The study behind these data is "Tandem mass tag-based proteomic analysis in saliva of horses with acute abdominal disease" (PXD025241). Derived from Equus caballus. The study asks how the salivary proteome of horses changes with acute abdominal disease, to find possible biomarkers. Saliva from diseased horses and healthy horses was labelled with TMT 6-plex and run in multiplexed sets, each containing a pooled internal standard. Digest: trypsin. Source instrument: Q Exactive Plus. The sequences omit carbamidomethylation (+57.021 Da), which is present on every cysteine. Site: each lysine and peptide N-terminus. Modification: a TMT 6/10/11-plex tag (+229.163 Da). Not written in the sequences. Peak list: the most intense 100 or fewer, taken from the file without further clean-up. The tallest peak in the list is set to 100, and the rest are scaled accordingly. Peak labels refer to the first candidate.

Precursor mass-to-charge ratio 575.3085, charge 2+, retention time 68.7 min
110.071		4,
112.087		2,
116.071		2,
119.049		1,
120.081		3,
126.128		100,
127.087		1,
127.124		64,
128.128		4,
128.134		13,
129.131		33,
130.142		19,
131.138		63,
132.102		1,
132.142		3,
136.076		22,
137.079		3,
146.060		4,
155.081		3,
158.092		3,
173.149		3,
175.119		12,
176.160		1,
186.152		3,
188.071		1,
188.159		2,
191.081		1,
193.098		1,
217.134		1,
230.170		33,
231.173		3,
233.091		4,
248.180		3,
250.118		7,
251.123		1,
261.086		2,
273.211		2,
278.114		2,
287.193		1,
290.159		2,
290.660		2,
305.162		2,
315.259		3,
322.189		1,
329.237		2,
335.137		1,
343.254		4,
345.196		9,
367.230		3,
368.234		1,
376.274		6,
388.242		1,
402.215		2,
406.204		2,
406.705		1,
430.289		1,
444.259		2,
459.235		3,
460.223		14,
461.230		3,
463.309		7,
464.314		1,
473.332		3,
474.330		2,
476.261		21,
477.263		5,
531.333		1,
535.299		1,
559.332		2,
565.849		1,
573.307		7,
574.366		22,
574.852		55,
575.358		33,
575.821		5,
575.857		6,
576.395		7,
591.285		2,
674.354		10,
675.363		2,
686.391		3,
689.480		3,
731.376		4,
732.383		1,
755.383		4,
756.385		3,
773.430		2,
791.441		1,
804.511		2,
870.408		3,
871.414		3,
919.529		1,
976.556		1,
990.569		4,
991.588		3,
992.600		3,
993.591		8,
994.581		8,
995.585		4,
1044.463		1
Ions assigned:
175.119 y1+
322.189 y2+
476.261 y4+
591.285 y5+
343.254 b1+
430.289 b2+
559.332 b3+
674.354 b4+
731.376 b5+
158.092 y1-NH3+
305.162 y2-NH3+
402.215 y3-NH3+
459.235 y4-NH3+
315.259 a1+
531.333 a3+
112.087 immonium R-NH3
120.081 immonium F
230.170 intact tag
126.128 reporter
127.124 reporter
128.128 reporter
128.134 reporter
129.131 reporter
130.142 reporter
131.138 reporter
132.142 reporter 13C
231.173 intact tag 13C
477.263 y4+ 13C
675.363 b4+ 13C
732.383 b5+ 13C
Ranking:
  LSEN(deam)GPFR (prob. 99%)
Mods: deamidation on N4
Elemental formula: C48[13C]4H81N12[15N]O16
Monoisotopic mass: 1148.6029 Da
Error: -0.4 ppm
Share of listed intensity explained: 55%
Backbone bonds with an ion: 7 of 7
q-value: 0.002
Order taken from the database: none